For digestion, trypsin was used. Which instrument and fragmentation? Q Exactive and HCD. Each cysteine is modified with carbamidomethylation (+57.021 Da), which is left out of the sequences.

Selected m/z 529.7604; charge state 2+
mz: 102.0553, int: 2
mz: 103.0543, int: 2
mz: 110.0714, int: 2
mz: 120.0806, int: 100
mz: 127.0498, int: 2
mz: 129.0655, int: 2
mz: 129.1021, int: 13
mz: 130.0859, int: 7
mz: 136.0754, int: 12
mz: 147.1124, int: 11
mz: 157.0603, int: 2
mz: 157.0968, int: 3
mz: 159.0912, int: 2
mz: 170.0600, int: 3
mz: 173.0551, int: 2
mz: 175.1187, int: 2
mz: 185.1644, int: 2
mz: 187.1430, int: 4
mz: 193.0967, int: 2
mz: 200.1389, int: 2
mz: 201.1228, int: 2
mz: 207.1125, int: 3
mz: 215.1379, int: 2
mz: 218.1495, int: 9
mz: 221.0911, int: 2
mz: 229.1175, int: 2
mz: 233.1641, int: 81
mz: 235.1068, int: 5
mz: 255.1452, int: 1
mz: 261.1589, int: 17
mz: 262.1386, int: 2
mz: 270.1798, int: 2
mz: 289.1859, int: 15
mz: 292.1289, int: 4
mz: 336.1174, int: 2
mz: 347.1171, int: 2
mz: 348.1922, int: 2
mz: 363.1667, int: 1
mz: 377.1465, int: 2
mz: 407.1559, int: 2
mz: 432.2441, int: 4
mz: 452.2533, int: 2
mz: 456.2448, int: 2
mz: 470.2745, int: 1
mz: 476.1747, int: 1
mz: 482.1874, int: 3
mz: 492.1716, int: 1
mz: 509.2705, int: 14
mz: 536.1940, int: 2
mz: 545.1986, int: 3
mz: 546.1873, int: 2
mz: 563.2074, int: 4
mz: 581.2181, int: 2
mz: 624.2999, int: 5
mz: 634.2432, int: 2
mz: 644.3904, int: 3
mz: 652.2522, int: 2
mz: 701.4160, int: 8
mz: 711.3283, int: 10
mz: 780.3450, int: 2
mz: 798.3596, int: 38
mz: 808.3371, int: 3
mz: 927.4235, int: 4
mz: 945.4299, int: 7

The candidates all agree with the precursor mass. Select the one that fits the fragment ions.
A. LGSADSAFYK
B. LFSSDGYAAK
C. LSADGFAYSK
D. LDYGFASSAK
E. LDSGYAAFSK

B
Count of matched b and y ions: 2 for A, 11 for B, 3 for C, 4 for D and 4 for E.

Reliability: very high, 99%
What each peak is: imm. F (120.08); y1-H2O (129.10); y1-NH3 (130.09); imm. Y (136.08); y1 (147.11); internal DG (173.06); internal GY-CO (193.10); y2-H2O (200.14); y2-NH3 (201.12); internal FS-CO (207.11); y2 (218.15); internal GY (221.09); a2 (233.16); internal FS (235.11); b2 (261.16); y3 (289.19); internal GYA (292.13); internal DGY (336.12); internal SSDG (347.12); b3 (348.19); internal GYAA (363.17); internal DGYA (407.16); y4 (452.25); y5 (509.27); y6 (624.30); y7 (711.33); y8-H2O (780.35); y8 (798.36); y9-H2O (927.42); y9 (945.43)